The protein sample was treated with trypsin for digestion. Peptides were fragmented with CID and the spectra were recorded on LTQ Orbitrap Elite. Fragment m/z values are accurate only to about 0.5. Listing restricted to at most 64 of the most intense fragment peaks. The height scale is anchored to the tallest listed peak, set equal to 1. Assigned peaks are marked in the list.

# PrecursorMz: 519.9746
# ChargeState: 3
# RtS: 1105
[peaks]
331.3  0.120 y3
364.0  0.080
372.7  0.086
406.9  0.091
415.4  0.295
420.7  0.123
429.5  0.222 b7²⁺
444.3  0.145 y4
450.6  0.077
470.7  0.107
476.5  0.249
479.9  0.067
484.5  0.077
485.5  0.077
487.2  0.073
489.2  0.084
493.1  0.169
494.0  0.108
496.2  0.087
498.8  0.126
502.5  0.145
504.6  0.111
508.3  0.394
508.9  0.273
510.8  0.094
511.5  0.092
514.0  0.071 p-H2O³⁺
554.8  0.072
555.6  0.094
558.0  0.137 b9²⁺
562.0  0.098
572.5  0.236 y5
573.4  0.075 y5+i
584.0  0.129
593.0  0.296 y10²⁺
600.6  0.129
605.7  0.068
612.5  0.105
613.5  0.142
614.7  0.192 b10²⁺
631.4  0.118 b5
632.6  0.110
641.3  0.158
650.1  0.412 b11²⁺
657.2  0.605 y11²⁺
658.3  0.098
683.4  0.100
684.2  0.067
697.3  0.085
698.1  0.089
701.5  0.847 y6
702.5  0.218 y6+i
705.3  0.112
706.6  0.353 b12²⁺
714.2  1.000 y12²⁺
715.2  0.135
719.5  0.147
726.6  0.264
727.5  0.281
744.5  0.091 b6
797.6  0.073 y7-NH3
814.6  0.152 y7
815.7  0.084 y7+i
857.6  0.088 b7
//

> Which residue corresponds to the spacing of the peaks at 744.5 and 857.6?
gap=113.1; residue=leucine or isoleucine (L/I); residue mass=113.1

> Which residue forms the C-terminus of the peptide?
The residue is lysine (K).

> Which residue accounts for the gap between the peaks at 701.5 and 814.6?
The gap comes to 113.1. The residue that fits is leucine or isoleucine (L/I), residue mass 113.1.

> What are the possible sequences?
  MNKKELIEQIAIK (99%)

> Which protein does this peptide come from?
Viral histone-like protein (himA, Q4AAR0, Mesomycoplasma hyopneumoniae), residues 7 to 19.

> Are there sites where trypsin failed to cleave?
2 skipped, after K3 and K4.

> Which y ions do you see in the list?
y3, y4, y5, y6, y7, y10, y11 and y12.